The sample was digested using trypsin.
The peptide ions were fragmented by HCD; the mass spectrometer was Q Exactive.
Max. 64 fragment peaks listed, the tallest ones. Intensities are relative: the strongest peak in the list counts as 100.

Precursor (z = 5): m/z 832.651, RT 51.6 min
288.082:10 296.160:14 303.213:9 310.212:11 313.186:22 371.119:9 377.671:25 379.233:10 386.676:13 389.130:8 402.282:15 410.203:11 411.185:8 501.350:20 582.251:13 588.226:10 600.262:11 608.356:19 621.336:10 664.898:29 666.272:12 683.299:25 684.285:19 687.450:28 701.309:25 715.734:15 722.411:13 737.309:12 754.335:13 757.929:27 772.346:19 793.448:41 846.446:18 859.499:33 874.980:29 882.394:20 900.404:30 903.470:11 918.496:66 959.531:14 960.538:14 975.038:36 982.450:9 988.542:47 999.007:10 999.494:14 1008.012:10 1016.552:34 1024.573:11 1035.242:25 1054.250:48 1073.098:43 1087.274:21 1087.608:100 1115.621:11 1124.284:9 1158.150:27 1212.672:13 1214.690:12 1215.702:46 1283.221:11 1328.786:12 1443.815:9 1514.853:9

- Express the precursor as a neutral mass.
  4158.219 Da, found by subtracting 1.00728 from the m/z and multiplying the difference by 5.

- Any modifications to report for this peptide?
  No reportable modification.

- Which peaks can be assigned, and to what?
  288.08 is internal-DGD, 296.16 is b3-NH3, 303.21 is y2, 310.21 is internal-LPV, 313.19 is b3, 389.13 is internal-DGDT, 402.28 is y3, 410.20 is b4-H2O, 411.19 is b4-NH3, 501.35 is y4, 582.25 is b6-H2O, 600.26 is b6, 608.36 is y11²⁺, 664.90 is y12²⁺, 683.30 is b7-H2O, 684.29 is b7-NH3, 687.45 is y6, 701.31 is b7, 715.73 is y20³⁺, 722.41 is y13²⁺, 754.34 is b8-H2O, 757.93 is y14²⁺, 772.35 is b8, 793.45 is y15²⁺, 859.50 is y8, 874.98 is y16²⁺, 882.39 is b9-H2O, 900.40 is b9, 918.50 is y17²⁺, 975.04 is y18²⁺, 982.45 is b10-NH3, 988.54 is y9, 999.01 is b20-H2O²⁺, 999.49 is b20-NH3²⁺, 1008.01 is b20²⁺, 1024.57 is y19²⁺, 1035.24 is y29³⁺, 1054.25 is y30³⁺, 1073.10 is y20²⁺, 1087.27 is y31³⁺, 1087.61 is y10, 1158.15 is y22²⁺, 1214.69 is y23²⁺, 1215.70 is y11, 1283.22 is y24²⁺, 1328.79 is y12, 1443.82 is y13, 1514.85 is y14

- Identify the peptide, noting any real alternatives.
  QAIDGDTAQVGPQIAEHLGLPVISYAADIKVEGDSVVVKR, 0.99